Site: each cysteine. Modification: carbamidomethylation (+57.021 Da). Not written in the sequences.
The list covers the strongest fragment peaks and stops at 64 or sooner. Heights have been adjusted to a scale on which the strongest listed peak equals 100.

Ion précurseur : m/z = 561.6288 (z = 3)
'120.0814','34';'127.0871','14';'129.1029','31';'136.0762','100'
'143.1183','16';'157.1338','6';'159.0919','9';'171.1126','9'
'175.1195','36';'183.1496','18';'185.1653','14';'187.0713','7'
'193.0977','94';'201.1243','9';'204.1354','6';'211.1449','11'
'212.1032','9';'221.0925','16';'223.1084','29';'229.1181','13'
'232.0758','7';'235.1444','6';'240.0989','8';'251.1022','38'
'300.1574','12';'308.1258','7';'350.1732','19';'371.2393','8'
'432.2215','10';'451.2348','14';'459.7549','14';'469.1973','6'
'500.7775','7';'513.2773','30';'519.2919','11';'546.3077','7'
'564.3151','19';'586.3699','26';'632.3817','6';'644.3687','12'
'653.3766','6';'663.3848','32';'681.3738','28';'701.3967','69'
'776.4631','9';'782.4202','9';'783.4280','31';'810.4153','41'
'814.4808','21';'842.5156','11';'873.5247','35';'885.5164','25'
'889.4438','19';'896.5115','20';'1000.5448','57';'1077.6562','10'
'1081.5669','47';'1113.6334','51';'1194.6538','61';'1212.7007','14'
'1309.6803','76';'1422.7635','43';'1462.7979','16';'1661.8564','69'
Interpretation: GYSYVIDAIDSVRPK (confident)
Modifications: none | Monoisotopic mass: 1681.8675 Da | Precursor mass error: -1.8 ppm | Bonds covered: 9 of 14 | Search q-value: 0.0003 | Stretches of unproven order: G1-Y2, S11-K15
What each peak is:
'120.0814','34' unassigned;'127.0871','14' unassigned;'129.1029','31' y1-H2O;'136.0762','100' imm. Y
'143.1183','16' unassigned;'157.1338','6' unassigned;'159.0919','9' unassigned;'171.1126','9' unassigned
'175.1195','36' unassigned;'183.1496','18' unassigned;'185.1653','14' unassigned;'187.0713','7' unassigned
'193.0977','94' a2;'201.1243','9' unassigned;'204.1354','6' unassigned;'211.1449','11' unassigned
'212.1032','9' unassigned;'221.0925','16' b2;'223.1084','29' unassigned;'229.1181','13' unassigned
'232.0758','7' unassigned;'235.1444','6' unassigned;'240.0989','8' unassigned;'251.1022','38' unassigned
'300.1574','12' internal IDA;'308.1258','7' b3;'350.1732','19' internal SYV;'371.2393','8' unassigned
'432.2215','10' unassigned;'451.2348','14' unassigned;'459.7549','14' unassigned;'469.1973','6' unassigned
'500.7775','7' y9^2;'513.2773','30' unassigned;'519.2919','11' unassigned;'546.3077','7' unassigned
'564.3151','19' unassigned;'586.3699','26' y5;'632.3817','6' unassigned;'644.3687','12' unassigned
'653.3766','6' unassigned;'663.3848','32' unassigned;'681.3738','28' unassigned;'701.3967','69' y6
'776.4631','9' unassigned;'782.4202','9' unassigned;'783.4280','31' unassigned;'810.4153','41' unassigned
'814.4808','21' y7;'842.5156','11' unassigned;'873.5247','35' unassigned;'885.5164','25' y8
'889.4438','19' unassigned;'896.5115','20' unassigned;'1000.5448','57' y9;'1077.6562','10' unassigned
'1081.5669','47' unassigned;'1113.6334','51' y10;'1194.6538','61' unassigned;'1212.7007','14' y11
'1309.6803','76' unassigned;'1422.7635','43' unassigned;'1462.7979','16' y13;'1661.8564','69' unassigned

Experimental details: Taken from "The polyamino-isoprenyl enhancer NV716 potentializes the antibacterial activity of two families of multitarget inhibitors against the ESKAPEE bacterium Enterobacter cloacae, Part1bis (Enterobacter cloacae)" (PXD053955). Origin (species): Enterobacter cloacae. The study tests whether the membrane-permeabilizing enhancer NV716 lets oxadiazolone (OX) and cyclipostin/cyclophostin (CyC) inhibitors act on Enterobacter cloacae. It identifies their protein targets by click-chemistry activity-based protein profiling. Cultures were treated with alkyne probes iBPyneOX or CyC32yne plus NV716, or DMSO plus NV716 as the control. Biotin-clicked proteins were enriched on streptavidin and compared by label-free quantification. Cleavage enzyme: trypsin. MS instrument: Q Exactive Plus. Fragment m/z values are singly charged equivalents where a charge could be assigned, and as recorded otherwise.